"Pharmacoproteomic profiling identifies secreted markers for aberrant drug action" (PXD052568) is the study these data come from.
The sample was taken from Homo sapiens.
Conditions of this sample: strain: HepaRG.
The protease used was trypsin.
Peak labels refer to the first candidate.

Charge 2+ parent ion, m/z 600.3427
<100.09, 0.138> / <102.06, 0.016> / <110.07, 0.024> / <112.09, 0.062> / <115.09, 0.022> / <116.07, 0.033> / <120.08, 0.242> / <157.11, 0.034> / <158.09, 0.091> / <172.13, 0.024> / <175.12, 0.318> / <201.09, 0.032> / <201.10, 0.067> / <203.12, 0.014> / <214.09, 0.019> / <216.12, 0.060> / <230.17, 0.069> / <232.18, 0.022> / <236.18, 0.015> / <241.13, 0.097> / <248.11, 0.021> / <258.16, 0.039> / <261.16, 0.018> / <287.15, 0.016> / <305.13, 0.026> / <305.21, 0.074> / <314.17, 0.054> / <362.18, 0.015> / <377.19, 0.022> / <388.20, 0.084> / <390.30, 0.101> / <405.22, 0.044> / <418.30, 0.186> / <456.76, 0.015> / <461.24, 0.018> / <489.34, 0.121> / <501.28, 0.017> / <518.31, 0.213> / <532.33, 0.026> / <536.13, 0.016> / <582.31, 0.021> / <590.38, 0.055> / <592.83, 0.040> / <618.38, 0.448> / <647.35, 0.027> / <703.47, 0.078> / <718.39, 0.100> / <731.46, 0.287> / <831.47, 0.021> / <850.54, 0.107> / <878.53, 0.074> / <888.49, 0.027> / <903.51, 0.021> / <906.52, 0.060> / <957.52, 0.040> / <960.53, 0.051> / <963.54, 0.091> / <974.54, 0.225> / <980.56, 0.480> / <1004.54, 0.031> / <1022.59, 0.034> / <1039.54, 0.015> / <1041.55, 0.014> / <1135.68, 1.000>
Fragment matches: 175.12 -> y1+ +R, 582.31 -> y4+ +IFM[Oxidation], 418.30 -> b1+ +[TMTpro]-I, 489.34 -> b2+ +A, 618.38 -> b3+ +E, 731.46 -> b4+ +I, 878.53 -> b5+ +F, 157.11 -> y1-H2O+, 158.09 -> y1-NH3+, 258.16 -> y2-CH4SO+, 305.13 -> y2-NH3+, 405.22 -> y3-CH4SO+, 518.31 -> y4-CH4SO+, 647.35 -> y5-CH4SO+, 718.39 -> y6-CH4SO+, 390.30 -> a1+, 590.38 -> a3+, 703.47 -> a4+, 850.54 -> a5+, 314.17 -> internal-AEI, 461.24 -> internal-AEIF, 102.06 -> imm E, 112.09 -> imm R-NH3, 120.08 -> imm F, 305.21 -> cleaved tag
Best hit: [TMTpro]-IAEIFM[Oxidation]R
Est. probability: 99%
Next best: -
Chemical formula: C48[13C]7H91N11[15N]2O14S
Calculated mass: 1198.6705 Da
Precursor mass error: +0.3 ppm
Share of listed intensity explained: 48%
Cleavages seen: 6 of 6
Taxon: Homo sapiens
Neutral mass: 1198.671 Da